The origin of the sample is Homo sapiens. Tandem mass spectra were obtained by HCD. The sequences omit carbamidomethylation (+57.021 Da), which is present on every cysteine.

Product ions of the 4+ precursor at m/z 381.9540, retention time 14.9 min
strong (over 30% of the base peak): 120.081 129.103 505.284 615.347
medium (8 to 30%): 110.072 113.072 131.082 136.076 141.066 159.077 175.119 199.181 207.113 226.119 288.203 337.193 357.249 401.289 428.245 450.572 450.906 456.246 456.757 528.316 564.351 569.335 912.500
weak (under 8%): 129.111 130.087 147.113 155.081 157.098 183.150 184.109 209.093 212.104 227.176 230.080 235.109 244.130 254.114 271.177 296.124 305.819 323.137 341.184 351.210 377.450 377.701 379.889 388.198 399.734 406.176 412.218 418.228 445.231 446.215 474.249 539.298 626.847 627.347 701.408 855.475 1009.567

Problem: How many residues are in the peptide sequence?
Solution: The peptide is 14 residues long.

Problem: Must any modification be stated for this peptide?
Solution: Nope.

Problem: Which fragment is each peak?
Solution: y1+ +R 175.12 | y2+ +L 288.20 | y3+ +I 401.29 | y4+ +Y 564.35 | y5+ +H 701.41 | y5++ 351.21 | y6++ +P 399.73 | y7+ +G 855.48 | y7++ 428.25 | y8+ +G 912.50 | y8++ 456.76 | y9+ +P 1009.57 | y9++ 505.28 | y9+++ 337.19 | y10++ +K 569.34 | y10+++ 379.89 | y11++ +D 626.85 | y11+++ 418.23 | y12+++ +N 456.25 | b2+ +GT 159.08 | b13+++ 450.91 | y2-NH3+ 271.18 | b2-H2O+ 141.07 | a2+ 131.08 | precursor-H2O++++ 377.45 | precursor-NH3++++ 377.70 | internal PG 155.08 | internal IL-CO 199.18 | internal PGG 212.10 | internal IL 227.18 | internal ND 230.08 | internal DK 244.13 | internal DKP 341.18 | internal PGGPH 446.22 | imm(H) 110.07 | imm(Y) 136.08 | y11++ isotope 627.35

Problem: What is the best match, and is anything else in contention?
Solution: GTNDKPGGPHYILR [99%]

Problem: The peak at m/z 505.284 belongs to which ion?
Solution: At m/z 505.284: y9++, corresponding to the last 9 residues (PGGPHYILR), charge 2+.

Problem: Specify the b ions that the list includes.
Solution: b2 and b13.